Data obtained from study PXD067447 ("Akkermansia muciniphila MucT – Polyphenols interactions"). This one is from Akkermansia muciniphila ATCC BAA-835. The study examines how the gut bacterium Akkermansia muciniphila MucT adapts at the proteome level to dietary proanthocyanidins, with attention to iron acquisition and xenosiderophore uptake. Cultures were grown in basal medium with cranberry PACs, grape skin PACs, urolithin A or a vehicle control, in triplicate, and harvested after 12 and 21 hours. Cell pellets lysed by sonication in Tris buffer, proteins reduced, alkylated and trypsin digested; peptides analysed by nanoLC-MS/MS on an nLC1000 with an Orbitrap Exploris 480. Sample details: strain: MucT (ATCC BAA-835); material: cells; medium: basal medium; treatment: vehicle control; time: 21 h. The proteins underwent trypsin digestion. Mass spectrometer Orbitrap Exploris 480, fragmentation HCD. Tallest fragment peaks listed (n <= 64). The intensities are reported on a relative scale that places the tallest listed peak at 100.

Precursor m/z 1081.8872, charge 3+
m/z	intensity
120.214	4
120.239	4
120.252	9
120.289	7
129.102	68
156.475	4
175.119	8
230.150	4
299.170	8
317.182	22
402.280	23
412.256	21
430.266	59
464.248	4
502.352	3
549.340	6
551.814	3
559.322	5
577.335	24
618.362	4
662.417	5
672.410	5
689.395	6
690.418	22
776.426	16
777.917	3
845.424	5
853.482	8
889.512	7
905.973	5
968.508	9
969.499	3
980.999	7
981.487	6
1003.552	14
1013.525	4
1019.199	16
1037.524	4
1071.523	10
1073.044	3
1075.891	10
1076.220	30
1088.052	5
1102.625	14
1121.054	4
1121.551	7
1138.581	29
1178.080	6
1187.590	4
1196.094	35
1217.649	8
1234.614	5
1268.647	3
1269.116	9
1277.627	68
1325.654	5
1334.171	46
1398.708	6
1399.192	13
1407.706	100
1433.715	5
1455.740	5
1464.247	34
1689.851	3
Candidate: STKIFLYDTTLRDGAQSEDVNLSATDKVR, 99%
Mods: none | Chemical formula: C139H227N39O50 | Monoisotopic mass: 3242.6419 Da | Mass error: -0.7 ppm | Order taken from the database: S1-T2, R12-D13, G14-Q16, S17-E18, T25-D26, K27-V28
Peak annotations: 1407.706 [y25++], 1277.627 [y23++], 430.266 [b4], 1334.171 [y24++], 1196.094 [y22++], 1464.247 [y26++], 1076.220 [precursor-NH3+++], 1138.581 [y21++], 577.335 [b5], 402.280 [y3], 317.182 [b3], 690.418 [b6], 412.256 [b4-H2O], 1019.199 [y27+++], 776.426 [y7], 1102.625 [y10], 1003.552 [y9], 1399.192 [y25-NH3++], 1075.891 [precursor-H2O+++], 1071.523 [b19++], 968.508 [b8], 1269.116 [b23-H2O++], 1217.649 [y11], 853.482 [b7], 299.170 [b3-H2O], 175.119 [y1], 889.512 [y8], 980.999 [y18++], 1121.551 [b20++ M+1], 549.340 [a5], 1178.080 [b21++], 689.395 [y6], 1398.708 [y25-H2O++], 845.424 [y16++], 1455.740 [y26-NH3++], 905.973 [b16++], 1234.614 [b22++], 1088.052 [y20++], 1325.654 [y24-NH3++], 559.322 [b5-H2O], 672.410 [b6-H2O], 1433.715 [y13], 1037.524 [y19++], 1187.590 [y22-NH3++], 618.362 [y5], 230.150 [int TK], 1121.054 [b20++], 777.917 [b13++], 1689.851 [y16], 551.814 [y10++]